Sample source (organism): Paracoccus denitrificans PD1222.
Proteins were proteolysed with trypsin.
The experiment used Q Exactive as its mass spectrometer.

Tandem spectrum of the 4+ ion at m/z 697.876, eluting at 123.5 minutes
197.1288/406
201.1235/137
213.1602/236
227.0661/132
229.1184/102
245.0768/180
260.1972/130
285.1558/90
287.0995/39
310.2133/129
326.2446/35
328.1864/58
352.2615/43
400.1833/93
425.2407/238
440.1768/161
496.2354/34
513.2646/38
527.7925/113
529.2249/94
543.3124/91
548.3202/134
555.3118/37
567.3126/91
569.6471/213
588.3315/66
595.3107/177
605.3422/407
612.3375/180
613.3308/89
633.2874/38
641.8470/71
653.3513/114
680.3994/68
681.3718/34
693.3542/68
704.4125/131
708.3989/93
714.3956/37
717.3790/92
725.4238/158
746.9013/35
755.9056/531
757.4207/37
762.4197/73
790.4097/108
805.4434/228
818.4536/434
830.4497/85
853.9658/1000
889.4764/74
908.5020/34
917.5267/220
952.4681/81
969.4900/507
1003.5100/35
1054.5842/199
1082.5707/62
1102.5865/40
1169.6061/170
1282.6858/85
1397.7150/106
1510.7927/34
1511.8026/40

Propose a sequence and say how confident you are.
VLLDNGIEDIPVLDIDHVNVGPYIR 99%

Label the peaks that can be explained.
internal PV = 197.13 | internal LD-CO = 201.12 | b2 = 213.16 | internal ED-H2O = 227.07 | internal LD = 229.12 | internal ED = 245.08 | internal NGI = 285.16 | internal DNG = 287.10 | internal IPV = 310.21 | b3 = 326.24 | internal VLD = 328.19 | internal LDNG = 400.18 | internal DIPV = 425.24 | y9²⁺ = 527.79 | y4 = 548.32 | b5 = 555.31 | y15³⁺ = 569.65 | b6-NH3 = 595.31 | y5 = 605.34 | b6 = 612.34 | y11²⁺ = 641.85 | internal PVLDID = 653.35 | y6 = 704.41 | b7-NH3 = 708.40 | b7 = 725.42 | y13-H2O²⁺ = 746.90 | y13²⁺ = 755.91 | y14²⁺ = 805.44 | y7 = 818.45 | y15²⁺ = 853.97 | y8 = 917.53 | b9-NH3 = 952.47 | b9 = 969.49 | y9 = 1054.58 | b10 = 1082.57 | y10 = 1169.61 | y11 = 1282.69 | y12 = 1397.72 | y13 = 1510.79 | y13 M+1 = 1511.80

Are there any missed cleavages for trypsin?
None.

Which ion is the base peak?
The peak at m/z 853.9658 comes from y15²⁺, that is, the last 15 residues (PVLDIDHVNVGPYIR), charge 2+.